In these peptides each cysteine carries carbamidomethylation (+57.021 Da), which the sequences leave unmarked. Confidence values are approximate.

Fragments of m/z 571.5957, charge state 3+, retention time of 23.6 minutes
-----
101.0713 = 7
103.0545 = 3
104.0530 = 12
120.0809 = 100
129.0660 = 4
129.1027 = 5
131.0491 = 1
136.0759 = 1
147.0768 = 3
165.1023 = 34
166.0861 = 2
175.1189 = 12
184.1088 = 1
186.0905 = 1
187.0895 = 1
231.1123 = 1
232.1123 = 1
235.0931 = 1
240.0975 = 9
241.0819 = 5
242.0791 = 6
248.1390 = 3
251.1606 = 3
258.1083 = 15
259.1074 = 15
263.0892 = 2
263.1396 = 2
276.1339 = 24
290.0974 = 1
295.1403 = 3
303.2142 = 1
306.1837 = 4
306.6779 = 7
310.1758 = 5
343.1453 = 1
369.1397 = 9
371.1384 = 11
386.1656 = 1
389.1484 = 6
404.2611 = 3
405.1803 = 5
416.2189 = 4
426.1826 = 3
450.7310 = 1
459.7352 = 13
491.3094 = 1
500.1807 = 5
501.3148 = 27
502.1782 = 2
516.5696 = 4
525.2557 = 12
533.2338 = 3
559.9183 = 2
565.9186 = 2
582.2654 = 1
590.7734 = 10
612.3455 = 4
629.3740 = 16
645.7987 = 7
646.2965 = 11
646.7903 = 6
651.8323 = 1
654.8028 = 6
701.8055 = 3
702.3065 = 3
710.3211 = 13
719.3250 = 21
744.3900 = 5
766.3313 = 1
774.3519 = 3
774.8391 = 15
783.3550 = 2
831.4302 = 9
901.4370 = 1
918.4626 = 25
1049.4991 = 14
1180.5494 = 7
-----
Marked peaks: 101.07: immonium Q, 104.05: immonium M, 120.08: immonium F, 175.12: y1, 235.09: internal-MM-CO, 240.10: internal-QE-H2O, 248.14: a2, 251.16: y4 2+, 258.11: internal-QE, 259.11: b2-NH3, 263.09: internal-MM, 276.13: b2, 290.10: internal-SSD, 303.21: y2, 306.18: y5-H2O 2+, 306.68: y5-NH3 2+, 371.14: internal-EQM-H2O, 386.17: internal-QEQ, 389.15: internal-EQM, 404.26: y3, 405.18: b3, 416.22: y7 2+, 450.73: y8-H2O 2+, 459.74: y8 2+, 501.31: y4, 525.26: y9 2+, 533.23: b4, 565.92: parent-NH3 3+, 582.27: y10-NH3 2+, 590.77: y10 2+, 612.35: y5-NH3, 629.37: y5, 645.80: y11-H2O 2+, 646.30: y11-NH3 2+, 654.80: y11 2+, 710.32: y12-H2O 2+, 719.33: y12 2+, 774.35: y13-H2O 2+, 774.84: y13-NH3 2+, 783.36: y13 2+, 831.43: y7, 901.44: y8-NH3, 918.46: y8, 1049.50: y9, 1180.55: y10
Top hit: FQEQMMSSDQPTKR
Est. probability: 99%
Could also be: -
Modified residues: none; Calculated mass: 1711.7658 Da; Precursor mass error: -0.3 ppm; Intensity explained: 79%; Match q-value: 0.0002

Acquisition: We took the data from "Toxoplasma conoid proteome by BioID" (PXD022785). The sample derives from Toxoplasma gondii RH. The sample: strain: RH Δku80 TATi; material: tachyzoites; treatment: biotin; dose: 150 µM; time: 24 h; medium: ED1 medium in human foreskin fibroblasts; extract: streptavidin pulldown. Proteins were cut into peptides with trypsin. Which instrument? Q Exactive.